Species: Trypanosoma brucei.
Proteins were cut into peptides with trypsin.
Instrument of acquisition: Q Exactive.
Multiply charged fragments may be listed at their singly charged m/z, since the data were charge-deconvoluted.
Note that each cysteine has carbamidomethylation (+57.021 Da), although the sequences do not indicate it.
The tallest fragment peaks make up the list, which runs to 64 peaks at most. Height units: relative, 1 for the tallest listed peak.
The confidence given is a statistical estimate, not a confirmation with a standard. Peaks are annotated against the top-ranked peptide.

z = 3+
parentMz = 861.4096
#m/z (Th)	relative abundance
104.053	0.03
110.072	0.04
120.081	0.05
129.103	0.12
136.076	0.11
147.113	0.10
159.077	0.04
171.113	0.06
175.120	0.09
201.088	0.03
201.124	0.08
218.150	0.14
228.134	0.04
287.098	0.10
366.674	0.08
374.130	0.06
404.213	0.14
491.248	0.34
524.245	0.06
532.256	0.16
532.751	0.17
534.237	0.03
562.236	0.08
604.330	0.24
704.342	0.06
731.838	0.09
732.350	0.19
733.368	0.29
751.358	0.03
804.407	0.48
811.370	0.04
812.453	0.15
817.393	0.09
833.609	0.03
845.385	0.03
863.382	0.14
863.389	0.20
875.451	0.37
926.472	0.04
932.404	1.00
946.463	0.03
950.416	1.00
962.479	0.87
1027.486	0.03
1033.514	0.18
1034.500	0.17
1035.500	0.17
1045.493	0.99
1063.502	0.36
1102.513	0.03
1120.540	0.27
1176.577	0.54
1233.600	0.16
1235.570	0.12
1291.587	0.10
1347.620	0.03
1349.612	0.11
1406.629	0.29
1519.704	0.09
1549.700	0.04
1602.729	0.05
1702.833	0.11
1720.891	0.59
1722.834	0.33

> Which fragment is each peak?
147.113 is y1 +K, 218.150 is y2 +A, 404.213 is y4 +GE, 491.248 is y5 +S, 604.330 is y6 +L, 733.368 is y7 +E, 804.407 is y8 +A, 875.451 is y9 +A, 962.479 is y10 +S, 1033.514 is y11 +A, 1120.540 is y12 +S, 1235.570 is y13 +D, 1349.612 is y15 +GG, 1406.629 is y16 +G, 1519.704 is y17 +I, 159.077 is b2 +GT, 562.236 is b5 +HEH, 732.350 is b7 +GL, 366.674 is b7^2, 863.382 is b8 +M, 950.416 is b9 +S, 1063.502 is b10 +I, 532.256 is b10^2, 1176.577 is b11 +I, 1233.600 is b12 +G, 731.838 is b15^2 +GGD, 1549.700 is b16 +S, 129.103 is y1-H2O, 201.124 is y2-NH3, 751.358 is y17-H2O^2, 1702.833 is y19-NH3, 845.385 is b8-H2O, 932.404 is b9-H2O, 1045.493 is b10-H2O, 1602.729 is b17-H2O, 704.342 is a7, 1035.500 is a10, 171.113 is internal-GL, 201.088 is internal-AE, 228.134 is internal-IGG, 287.098 is internal-GGGD, 104.053 is Imm-M, 110.072 is Imm-H

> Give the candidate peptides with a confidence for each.
GTHEHGLMSIIGGGDSASAAELSGEAK
Estimated probability: 99%